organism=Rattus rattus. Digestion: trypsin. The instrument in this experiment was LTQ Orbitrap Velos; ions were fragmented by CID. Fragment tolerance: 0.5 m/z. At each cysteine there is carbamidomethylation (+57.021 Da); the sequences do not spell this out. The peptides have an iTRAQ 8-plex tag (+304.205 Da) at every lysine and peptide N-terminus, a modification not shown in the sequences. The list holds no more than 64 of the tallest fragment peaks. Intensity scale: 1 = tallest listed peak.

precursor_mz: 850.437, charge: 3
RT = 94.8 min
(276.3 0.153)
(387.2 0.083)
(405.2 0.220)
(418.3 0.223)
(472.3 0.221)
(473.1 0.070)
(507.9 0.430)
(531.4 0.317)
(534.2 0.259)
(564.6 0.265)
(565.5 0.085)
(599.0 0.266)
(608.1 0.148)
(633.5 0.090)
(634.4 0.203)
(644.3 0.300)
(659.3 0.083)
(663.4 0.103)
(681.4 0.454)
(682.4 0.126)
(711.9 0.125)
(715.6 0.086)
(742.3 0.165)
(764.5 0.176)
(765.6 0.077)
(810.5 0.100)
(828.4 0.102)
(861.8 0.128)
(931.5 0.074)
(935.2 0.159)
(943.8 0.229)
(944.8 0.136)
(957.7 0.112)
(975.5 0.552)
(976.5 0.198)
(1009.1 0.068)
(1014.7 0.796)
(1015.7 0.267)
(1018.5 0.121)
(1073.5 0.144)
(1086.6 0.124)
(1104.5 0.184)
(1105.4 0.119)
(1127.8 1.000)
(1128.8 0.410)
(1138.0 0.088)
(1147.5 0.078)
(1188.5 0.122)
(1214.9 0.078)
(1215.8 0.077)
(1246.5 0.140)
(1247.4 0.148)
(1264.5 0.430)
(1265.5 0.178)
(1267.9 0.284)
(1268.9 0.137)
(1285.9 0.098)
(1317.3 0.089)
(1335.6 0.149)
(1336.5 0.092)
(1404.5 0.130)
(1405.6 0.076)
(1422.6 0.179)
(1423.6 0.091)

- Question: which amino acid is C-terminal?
  It is arginine (R).

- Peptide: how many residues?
  Its length is 19 residues.

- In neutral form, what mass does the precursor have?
  2548.289 Da = 3 × (m/z − 1.00728).

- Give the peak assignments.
  276.3 y2 +TR; 405.2 y3 +E; 534.2 y4 +E; 681.4 y5 +F; 828.4 y6 +M(ox); 975.5 y7 +F; 1104.5 y8 +E; 1264.5 y9 +C; 1335.6 y10 +A; 1422.6 y11 +S; 711.9 y11²⁺; 418.3 b1 +L; 531.4 b2 +L; 715.6 b4 +IA; 943.8 b6 +DL; 1014.7 b7 +A; 507.9 b7²⁺; 1127.8 b8 +I; 564.6 b8²⁺; 1214.9 b9 +S; 608.1 b9²⁺; 1285.9 b10 +A; 861.8 b13²⁺ +CEF; 935.2 b14²⁺ +M(ox); 1188.5 b18²⁺; 387.2 y3-H2O; 663.4 y5-H2O; 659.3 y10-H2O²⁺; 1404.5 y11-H2O; 599.0 b9-H2O²⁺; 1267.9 b10-H2O; 634.4 b10-H2O²⁺; 682.4 y5 M+1; 944.8 b6 M+1; 976.5 y7 M+1; 1015.7 b7 M+1; 1105.4 y8 M+1; 1128.8 b8 M+1; 1265.5 y9 M+1; 1268.9 b10-H2O M+1; 1336.5 y10 M+1; 1423.6 y11 M+1

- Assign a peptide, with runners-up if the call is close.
  LLIADLAISACEFM(ox)FEETR [99%]